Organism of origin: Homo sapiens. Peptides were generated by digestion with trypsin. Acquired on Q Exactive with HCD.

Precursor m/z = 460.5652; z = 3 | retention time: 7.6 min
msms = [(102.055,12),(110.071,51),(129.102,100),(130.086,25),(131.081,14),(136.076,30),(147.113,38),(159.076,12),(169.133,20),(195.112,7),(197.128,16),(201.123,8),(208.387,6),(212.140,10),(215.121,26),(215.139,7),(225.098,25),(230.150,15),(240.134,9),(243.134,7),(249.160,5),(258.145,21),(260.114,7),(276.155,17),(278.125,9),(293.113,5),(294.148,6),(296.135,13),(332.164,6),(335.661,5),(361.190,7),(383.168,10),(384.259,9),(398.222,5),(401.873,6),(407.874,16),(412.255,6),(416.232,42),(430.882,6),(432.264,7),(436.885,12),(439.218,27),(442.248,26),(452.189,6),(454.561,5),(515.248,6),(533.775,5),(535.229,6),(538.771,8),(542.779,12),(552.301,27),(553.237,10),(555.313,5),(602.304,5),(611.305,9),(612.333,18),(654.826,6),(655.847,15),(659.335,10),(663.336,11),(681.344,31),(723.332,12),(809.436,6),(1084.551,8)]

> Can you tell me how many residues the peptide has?
Number of residues: 12.

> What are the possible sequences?
ASHSSTKELYEK, 0.99

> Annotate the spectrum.
147.113 y1; 276.155 y2; 439.218 y3; 552.301 y4; 681.344 y5; 809.436 y6; 1084.551 y9; 542.779 y9^2; 611.305 y10^2; 407.874 y10^3; 654.826 y11^2; 436.885 y11^3; 159.076 b2; 296.135 b3; 383.168 b4; 129.102 y1-H2O; 130.086 y1-NH3; 258.145 y2-H2O; 663.336 y5-H2O; 533.775 y9-H2O^2; 602.304 y10-H2O^2; 278.125 b3-H2O; 452.189 b5-H2O; 553.237 b6-H2O; 131.081 a2; 454.561 precursor-H2O^3; 212.140 internal TK-H2O; 215.139 internal EL-CO; 225.098 internal SH; 230.150 internal TK; 243.134 internal EL; 293.113 internal YE; 102.055 Imm-E; 110.071 Imm-H; 136.076 Imm-Y